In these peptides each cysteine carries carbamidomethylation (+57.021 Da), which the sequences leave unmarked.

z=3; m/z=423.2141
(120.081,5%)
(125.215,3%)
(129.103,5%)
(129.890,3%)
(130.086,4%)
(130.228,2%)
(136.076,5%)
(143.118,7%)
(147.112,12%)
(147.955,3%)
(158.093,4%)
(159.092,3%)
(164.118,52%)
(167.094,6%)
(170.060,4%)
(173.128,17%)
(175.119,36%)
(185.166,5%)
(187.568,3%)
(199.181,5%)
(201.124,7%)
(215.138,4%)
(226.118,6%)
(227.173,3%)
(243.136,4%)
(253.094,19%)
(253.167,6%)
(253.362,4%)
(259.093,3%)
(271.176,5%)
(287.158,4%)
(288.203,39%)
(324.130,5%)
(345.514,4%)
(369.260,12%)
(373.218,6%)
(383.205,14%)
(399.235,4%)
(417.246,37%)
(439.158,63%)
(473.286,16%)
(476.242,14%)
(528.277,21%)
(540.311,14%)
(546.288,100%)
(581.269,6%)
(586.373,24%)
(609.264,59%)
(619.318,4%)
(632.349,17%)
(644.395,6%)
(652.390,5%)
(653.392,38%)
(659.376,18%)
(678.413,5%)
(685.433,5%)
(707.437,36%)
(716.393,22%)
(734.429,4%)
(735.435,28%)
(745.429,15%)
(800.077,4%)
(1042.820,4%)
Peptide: HDADLGLEELR
Estimated confidence: 99%
Mods: none
Chemical formula: C53H86N16O20
Share of listed intensity explained: 50%
Bonds covered: 9 of 10
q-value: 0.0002
Source protein: Helicase domino (LOC113504683, A0A7E5WQ72)
Protein positions: 427-437
Stretches of unproven order: H1-D2
Ions assigned: 158.093 = y1-NH3+; 175.119 = y1+; 215.138 = int. LE-CO; 243.136 = int. LE; 253.094 = b2+; 259.093 = int. EE; 271.176 = y2-NH3+; 288.203 = y2+; 324.130 = b3+; 399.235 = y3-H2O+; 417.246 = y3+; 439.158 = b4+; 528.277 = y4-H2O+; 546.288 = y4+; 581.269 = a6+; 609.264 = b6+; 659.376 = y5+; 716.393 = y6+

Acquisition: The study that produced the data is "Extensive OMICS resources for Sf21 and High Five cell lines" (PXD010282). Organisms in this study: Spodoptera frugiperda and Trichoplusia ni. Recorded for this sample: strain: High Five; material: cells; extract: tryptic peptides, high pH reversed-phase prefractionated; method: MaxQuant Andromeda peak list, HCD FTMS. The peptides result from digestion with trypsin. Fragments with a clear isotope pattern were recalculated as singly charged ions.